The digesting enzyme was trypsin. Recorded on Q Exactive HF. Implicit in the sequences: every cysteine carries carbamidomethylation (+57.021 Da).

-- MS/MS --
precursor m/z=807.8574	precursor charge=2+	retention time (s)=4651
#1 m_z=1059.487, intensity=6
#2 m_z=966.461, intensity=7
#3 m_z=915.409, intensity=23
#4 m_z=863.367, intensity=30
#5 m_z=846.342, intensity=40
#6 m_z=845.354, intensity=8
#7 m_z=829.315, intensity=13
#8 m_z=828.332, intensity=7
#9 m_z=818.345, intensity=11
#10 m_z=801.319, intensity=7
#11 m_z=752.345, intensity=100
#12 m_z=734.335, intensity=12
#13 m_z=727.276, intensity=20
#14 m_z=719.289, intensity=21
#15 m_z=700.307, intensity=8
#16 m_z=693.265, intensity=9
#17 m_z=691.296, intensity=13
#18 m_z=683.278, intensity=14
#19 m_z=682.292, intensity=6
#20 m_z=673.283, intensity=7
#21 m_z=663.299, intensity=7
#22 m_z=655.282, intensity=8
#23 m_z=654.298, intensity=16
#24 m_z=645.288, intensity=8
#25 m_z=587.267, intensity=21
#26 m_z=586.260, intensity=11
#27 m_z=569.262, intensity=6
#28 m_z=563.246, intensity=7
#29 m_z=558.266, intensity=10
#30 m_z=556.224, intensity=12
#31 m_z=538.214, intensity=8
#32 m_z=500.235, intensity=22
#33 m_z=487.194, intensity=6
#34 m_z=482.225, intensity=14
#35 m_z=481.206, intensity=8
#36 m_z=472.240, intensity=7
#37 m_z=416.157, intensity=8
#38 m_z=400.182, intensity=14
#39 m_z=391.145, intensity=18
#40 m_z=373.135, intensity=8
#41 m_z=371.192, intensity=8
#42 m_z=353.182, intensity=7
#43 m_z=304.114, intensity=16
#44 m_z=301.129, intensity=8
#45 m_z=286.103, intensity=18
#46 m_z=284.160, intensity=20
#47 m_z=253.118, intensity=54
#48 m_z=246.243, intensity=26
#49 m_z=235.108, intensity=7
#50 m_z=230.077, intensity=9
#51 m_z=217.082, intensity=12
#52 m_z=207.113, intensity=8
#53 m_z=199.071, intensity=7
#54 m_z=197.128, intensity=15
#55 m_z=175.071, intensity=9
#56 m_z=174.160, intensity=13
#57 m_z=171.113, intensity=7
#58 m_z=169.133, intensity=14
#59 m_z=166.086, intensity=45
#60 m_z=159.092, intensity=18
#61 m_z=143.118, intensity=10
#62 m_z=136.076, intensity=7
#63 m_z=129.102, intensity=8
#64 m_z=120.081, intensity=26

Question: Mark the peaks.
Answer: 166.086 y1, 253.118 y2, 556.224 y5, 752.345 y7, 915.409 y8, 171.113 b2, 400.182 b4, 586.260 b5, 700.307 b6, 863.367 b7, 1059.487 b9, 235.108 y2-H2O, 538.214 y5-H2O, 734.335 y7-H2O, 682.292 b6-H2O, 683.278 b6-NH3, 845.354 b7-H2O, 846.342 b7-NH3, 143.118 a2, 558.266 a5, 169.133 int PV-CO, 175.071 int SS, 197.128 int PV, 199.071 int SE-H2O, 217.082 int SE, 230.077 int ND, 284.160 int PVS, 286.103 int SSE-H2O, 301.129 int WN, 304.114 int SSE, 371.192 int PVSS, 391.145 int SSES, 416.157 int NDW, 500.235 int PVSSE, 587.267 int PVSSES, 120.081 immonium F, 136.076 immonium Y, 159.092 immonium W

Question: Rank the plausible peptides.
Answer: GLNDWNYPVSSESF - very high